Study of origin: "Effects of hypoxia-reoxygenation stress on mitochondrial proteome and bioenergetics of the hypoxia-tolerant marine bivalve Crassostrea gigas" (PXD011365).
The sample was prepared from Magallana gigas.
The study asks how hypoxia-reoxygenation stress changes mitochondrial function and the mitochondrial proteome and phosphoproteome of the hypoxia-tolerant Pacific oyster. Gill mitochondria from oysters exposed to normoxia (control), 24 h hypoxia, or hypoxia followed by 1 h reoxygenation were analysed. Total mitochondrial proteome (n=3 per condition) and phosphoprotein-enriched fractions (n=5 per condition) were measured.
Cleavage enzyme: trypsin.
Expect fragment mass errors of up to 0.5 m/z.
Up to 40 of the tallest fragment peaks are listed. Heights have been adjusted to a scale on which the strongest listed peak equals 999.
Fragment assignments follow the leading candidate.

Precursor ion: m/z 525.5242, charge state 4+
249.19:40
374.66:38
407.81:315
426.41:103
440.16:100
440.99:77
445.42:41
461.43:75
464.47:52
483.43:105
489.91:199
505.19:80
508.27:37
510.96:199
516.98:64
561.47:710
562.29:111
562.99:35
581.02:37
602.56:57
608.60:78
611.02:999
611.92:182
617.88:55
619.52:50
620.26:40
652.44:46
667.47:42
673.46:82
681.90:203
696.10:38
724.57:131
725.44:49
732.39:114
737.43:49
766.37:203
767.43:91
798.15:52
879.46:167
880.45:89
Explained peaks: 461.43 = y8++, 510.96 = y9++ +V, 561.47 = y10++ +T, 611.02 = y11++ +V, 407.81 = y11+++, 667.47 = y12++ +I, 696.10 = y13++ +G, 724.57 = y14++ +G, 483.43 = y14+++, 798.15 = y15++ +F, 505.19 = b4, 652.44 = b5 +F, 766.37 = b7 +GG, 879.46 = b8 +I, 489.91 = b9++ +V, 249.19 = a2, 767.43 = b7 isotope, 880.45 = b8 isotope
Candidate peptides:
1. YLDLFGGIVTVSVGHC[Carbamidomethyl]HPK (confidence 99%)
PTMs: carbamidomethylation on C16
Explained intensity: 68%
Cleavages seen: 8 of 18
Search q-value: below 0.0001
Observed mass: 2098.068 Da